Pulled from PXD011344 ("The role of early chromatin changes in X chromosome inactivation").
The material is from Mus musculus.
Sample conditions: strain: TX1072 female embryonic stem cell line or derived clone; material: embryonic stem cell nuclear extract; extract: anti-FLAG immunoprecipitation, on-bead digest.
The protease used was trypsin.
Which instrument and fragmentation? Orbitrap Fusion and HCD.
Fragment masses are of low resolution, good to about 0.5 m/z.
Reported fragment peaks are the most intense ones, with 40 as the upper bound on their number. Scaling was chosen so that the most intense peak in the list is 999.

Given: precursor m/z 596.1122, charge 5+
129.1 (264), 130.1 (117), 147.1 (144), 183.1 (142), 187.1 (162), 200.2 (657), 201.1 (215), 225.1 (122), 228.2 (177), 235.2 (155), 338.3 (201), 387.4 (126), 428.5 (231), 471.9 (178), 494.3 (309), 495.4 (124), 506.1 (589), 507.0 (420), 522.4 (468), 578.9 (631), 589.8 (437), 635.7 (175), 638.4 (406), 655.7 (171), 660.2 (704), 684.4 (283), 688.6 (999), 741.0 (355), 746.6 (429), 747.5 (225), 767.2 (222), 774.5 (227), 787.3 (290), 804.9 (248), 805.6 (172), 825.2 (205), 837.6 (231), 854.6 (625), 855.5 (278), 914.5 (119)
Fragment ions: 147.1 [y1+ +K] | 494.3 [y4+ +PHI] | 471.9 [y8++] | 522.4 [y9++ +T] | 578.9 [y10++ +I] | 635.7 [y11++ +I] | 767.2 [y20+++] | 804.9 [y21+++ +L] | 228.2 [b2+ +NL] | 854.6 [b15++] | 129.1 [y1-H2O+] | 837.6 [y7-H2O+] | 200.2 [a2+] | 428.5 [y7++ or b4+] | 495.4 [y4+ 13C]
Best match: NLLSHLQTGRDLEDDIITSHSHPHIK (0.90)
PTMs: none
Chemical formula: C128H206N40O42
Monoisotopic mass: 2975.5213 Da
Precursor error: +1.1 ppm
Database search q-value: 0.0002
From protein: Midasin (Mdn1, A2ANY6)
Location: 3261-3286
Species: Mus musculus
Stretches of unproven order: N1-L2, L3-H5, Q7-D15, S19-H22, P23-I25